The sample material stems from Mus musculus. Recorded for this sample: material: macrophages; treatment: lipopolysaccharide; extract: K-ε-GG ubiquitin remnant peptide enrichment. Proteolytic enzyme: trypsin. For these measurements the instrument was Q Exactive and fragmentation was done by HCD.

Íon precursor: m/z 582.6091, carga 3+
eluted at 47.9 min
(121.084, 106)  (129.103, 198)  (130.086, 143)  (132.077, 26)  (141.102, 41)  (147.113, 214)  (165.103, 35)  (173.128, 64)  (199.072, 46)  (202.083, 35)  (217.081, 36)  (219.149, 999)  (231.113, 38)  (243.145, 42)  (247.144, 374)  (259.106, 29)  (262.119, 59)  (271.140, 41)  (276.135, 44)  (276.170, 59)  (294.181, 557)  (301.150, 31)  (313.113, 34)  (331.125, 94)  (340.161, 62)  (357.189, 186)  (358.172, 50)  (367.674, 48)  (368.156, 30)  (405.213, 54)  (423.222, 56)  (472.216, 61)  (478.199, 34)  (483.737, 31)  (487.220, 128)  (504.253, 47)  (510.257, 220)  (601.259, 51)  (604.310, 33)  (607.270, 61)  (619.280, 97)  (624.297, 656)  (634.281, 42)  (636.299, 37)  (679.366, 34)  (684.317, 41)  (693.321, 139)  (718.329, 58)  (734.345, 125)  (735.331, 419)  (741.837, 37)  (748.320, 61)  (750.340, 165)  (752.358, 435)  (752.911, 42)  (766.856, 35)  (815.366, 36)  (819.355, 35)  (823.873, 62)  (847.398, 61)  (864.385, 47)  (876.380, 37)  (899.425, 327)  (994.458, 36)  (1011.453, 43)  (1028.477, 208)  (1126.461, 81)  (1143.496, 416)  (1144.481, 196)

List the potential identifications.
- VFNK[GG]DEFQNSEFK: 99%

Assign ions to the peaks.
y1 147.113
y2 294.181
y3 423.222
y4 510.257
y5 624.297
y6 752.358
y7 899.425
y8 1028.477
y9 1143.496
y10²⁺ 693.321
y11²⁺ 750.340
y12²⁺ 823.873
b2 247.144
b6 847.398
b7 994.458
y1-H2O 129.103
y1-NH3 130.086
y2-H2O 276.170
y3-H2O 405.213
y5-NH3 607.270
y6-H2O 734.345
y6-NH3 735.331
y6-H2O²⁺ 367.674
y9-NH3 1126.461
y10-H2O²⁺ 684.317
y12-NH3²⁺ 815.366
a2 219.149
SE-H2O internal 199.072
NS internal 202.083
SE internal 217.081
FN internal 262.119
FQ internal 276.135
NSE-H2O internal 313.113
NSE internal 331.125
NK[GG] internal 357.189
K[GG]D internal 358.172
NK[GG]D internal 472.216
FNK[GG] internal 504.253
NK[GG]DE internal 601.259
FNK[GG]D internal 619.280
K[GG]DEF internal 634.281

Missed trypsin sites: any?
None were missed.